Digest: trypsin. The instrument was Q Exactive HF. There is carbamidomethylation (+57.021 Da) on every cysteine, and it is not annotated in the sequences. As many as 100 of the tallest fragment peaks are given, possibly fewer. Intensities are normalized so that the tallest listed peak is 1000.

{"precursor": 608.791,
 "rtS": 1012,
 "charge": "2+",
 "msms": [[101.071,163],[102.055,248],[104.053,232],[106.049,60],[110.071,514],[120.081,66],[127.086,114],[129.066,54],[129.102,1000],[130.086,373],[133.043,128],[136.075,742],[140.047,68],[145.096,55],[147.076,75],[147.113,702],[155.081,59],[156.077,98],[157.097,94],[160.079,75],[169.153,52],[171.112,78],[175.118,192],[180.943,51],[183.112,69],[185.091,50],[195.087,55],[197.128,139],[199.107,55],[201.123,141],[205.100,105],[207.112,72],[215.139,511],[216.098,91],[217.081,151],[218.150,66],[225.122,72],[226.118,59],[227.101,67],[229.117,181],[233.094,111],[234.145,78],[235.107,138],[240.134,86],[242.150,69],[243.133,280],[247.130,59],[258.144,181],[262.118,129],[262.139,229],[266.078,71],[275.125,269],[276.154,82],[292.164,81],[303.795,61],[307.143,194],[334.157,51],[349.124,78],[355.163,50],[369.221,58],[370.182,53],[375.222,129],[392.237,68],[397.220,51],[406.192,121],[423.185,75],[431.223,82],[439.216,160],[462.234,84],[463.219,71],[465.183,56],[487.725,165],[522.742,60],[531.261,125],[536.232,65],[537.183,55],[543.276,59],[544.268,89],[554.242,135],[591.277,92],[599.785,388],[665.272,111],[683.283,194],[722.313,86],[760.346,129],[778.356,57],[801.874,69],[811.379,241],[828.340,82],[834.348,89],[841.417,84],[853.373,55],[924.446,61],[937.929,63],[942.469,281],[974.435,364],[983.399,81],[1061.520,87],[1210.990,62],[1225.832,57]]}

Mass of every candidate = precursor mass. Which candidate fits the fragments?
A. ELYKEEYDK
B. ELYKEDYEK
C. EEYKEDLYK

Option: B; peptide: ELYKEDYEK. Matched fragment ions of the b and y series: 10 for A, 12 for B and 2 for C.

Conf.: almost certain, 99%
Peak assignments: 129.102 y1-H2O | 136.075 imm Y | 147.113 y1 | 215.139 a2 | 599.785 p-H2O^2 | 130.086 y1-NH3 | 974.435 y7 | 243.133 b2 | 102.055 a1 | 811.379 y6 | 683.283 y5 | 258.144 y2-H2O | 487.725 y7^2 | 439.216 y3 | 554.242 y4 | 760.346 b6-H2O | 406.192 b3 | 665.272 y5-H2O | 544.268 y8^2 | 276.154 y2 | 225.122 b2-H2O | 536.232 y4-H2O | 778.356 b6 | 537.183 internal EDYE